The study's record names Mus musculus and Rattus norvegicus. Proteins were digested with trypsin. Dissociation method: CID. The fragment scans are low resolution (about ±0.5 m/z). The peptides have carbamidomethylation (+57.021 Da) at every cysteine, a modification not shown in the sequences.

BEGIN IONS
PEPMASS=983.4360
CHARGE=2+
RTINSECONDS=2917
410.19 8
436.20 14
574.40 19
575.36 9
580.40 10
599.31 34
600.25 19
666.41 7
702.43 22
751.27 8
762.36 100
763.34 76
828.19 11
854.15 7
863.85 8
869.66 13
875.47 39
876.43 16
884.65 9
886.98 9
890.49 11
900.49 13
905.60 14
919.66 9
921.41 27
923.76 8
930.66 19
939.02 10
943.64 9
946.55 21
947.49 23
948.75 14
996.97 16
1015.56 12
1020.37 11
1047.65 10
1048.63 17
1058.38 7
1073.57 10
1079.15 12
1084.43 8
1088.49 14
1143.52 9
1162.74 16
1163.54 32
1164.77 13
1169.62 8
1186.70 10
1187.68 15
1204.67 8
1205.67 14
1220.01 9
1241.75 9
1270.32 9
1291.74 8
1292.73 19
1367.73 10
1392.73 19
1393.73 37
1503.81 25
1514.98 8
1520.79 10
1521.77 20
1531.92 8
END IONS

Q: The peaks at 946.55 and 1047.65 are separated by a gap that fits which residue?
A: The difference is 101.10, which corresponds to threonine (T), residue mass 101.05.

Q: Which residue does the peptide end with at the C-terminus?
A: The residue is arginine (R).

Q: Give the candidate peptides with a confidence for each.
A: MNSLQTEDTAIYYCTR, probability 0.99

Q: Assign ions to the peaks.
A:
* 436.20 = y3
* 574.40 = b5
* 575.36 = b5 isotope
* 599.31 = y4
* 762.36 = y5
* 875.47 = y6
* 876.43 = y6 isotope
* 946.55 = y7
* 1020.37 = b9
* 1047.65 = y8
* 1073.57 = b10-H2O
* 1186.70 = b11-H2O
* 1187.68 = b11-NH3
* 1204.67 = b11
* 1291.74 = y10
* 1367.73 = b12
* 1392.73 = y11
* 1520.79 = y12